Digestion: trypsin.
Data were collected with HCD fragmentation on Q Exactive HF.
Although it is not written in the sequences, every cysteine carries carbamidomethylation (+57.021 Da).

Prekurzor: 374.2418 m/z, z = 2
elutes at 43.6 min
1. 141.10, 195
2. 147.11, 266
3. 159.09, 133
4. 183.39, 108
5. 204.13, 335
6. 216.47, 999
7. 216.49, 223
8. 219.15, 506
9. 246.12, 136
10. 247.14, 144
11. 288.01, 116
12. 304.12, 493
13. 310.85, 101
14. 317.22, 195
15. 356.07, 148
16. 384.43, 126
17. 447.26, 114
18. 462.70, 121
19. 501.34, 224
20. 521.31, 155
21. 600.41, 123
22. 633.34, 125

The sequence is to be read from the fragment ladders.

Neutral mass 746.469 Da (precursor m/z 374.2418, 2+).

y series | from C-terminus | start H2O + H+ (19.018):
y1 147.11: +128.09 = K
y2 204.13: +57.02 = G
y3 317.22: +113.09 = L/I
y5 501.34: +184.12 = tentatively A + L/I, order unknown
y6 600.41: +99.07 = V
From: last y ion; to: whole peptide (MH+); difference: 147.07 = F

Sequence with mass gaps: FV[gap 184.12]LGK. Any L could be I.

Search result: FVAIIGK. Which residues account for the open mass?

184.12 Da is AI, whose residues add up to 184.121.
Its calculated mass is 746.469 Da, and the precursor gives 746.469.

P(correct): 0.99
Annotated peaks:
| m/z | ion |
|---|---|
| 147.11 | y1 |
| 204.13 | y2 |
| 219.15 | a2 |
| 247.14 | b2 |
| 317.22 | y3 |
| 501.34 | y5 |
| 600.41 | y6 |